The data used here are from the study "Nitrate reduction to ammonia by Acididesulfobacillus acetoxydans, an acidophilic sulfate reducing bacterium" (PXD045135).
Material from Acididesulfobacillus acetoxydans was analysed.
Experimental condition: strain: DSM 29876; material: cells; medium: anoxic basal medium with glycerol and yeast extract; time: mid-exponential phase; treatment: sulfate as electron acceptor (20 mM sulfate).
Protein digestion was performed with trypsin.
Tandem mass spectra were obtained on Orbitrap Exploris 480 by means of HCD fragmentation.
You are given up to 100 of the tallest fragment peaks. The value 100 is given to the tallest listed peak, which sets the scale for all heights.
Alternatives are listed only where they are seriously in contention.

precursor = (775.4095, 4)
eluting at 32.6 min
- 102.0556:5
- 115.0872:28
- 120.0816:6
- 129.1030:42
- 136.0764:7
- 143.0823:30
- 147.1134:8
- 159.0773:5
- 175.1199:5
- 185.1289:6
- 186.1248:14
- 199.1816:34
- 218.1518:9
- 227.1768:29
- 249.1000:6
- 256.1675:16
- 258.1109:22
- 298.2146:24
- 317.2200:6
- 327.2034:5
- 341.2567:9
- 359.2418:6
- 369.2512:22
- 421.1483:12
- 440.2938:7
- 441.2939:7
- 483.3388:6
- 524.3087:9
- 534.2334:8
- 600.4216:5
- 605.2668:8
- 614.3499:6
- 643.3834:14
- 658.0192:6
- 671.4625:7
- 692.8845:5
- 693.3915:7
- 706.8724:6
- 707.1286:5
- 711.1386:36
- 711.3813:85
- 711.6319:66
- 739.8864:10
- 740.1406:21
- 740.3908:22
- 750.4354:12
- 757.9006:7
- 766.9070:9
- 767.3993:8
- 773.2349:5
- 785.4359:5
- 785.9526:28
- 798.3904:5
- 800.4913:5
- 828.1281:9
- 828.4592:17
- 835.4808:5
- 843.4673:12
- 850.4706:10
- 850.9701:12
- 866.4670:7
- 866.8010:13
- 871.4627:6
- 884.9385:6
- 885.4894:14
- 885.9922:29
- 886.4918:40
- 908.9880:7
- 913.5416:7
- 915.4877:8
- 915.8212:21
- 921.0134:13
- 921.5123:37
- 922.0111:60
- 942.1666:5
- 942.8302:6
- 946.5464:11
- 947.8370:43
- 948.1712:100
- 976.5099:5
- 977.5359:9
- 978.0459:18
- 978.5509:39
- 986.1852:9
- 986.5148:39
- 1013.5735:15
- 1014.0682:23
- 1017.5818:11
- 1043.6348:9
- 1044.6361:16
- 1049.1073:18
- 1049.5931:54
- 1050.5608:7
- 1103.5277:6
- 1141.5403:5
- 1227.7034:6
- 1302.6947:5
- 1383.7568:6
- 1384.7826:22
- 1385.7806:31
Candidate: AADPFDLRIEGPMDAGSKEGQLEALKALR (99%)
Modifications: none; Calculated monoisotopic mass: 3097.5866 Da; Precursor mass error: +7.2 ppm; Bond coverage: 15 of 28; Protein: methylaspartate ammonia-lyase (DEACI_0128, A0A8S0WDS4); Location: 264-292; Measured neutral mass: 3097.609 Da; Stretches of unproven order: L7-I9, E10-P12, G16-K18, E19-E23, L25-K26, A27-L28
Peak annotations: 948.1712 = y26 3+ iso1; 947.8370 = y26 3+; 143.0823 = b2; 115.0872 = a2; 785.9526 = y15 2+; 740.3908 = y27 4+ iso2; 258.1109 = b3; 740.1406 = y27 4+ iso1; 915.8212 = y25 3+ iso1; 828.4592 = y23 3+ iso1; 866.8010 = y24 3+ iso1; 843.4673 = y16 2+; 750.4354 = y14 2+; 739.8864 = y27 4+; 986.1852 = y27 3+; 524.3087 = y15 3+; 828.1281 = y23 3+; 915.4877 = y25 3+; 1050.5608 = y20 2+; 671.4625 = y6; 866.4670 = y24 3+; 908.9880 = y17 2+; 120.0816 = imm. F; 1227.7034 = y11; 359.2418 = y3; 1141.5403 = b22-NH3 2+; 102.0556 = imm. E; 600.4216 = y5; 175.1199 = y1
Likely co-fragmented peptide: LLAALAAEGKPQDPLFQQIVAK, charge 3, m/z 774.45; its peaks: 147.1134 = y1; 218.1518 = y2; 227.1768 = b2; 298.2146 = b3; 317.2200 = y3; 369.2512 = b4; 1043.6348 = y9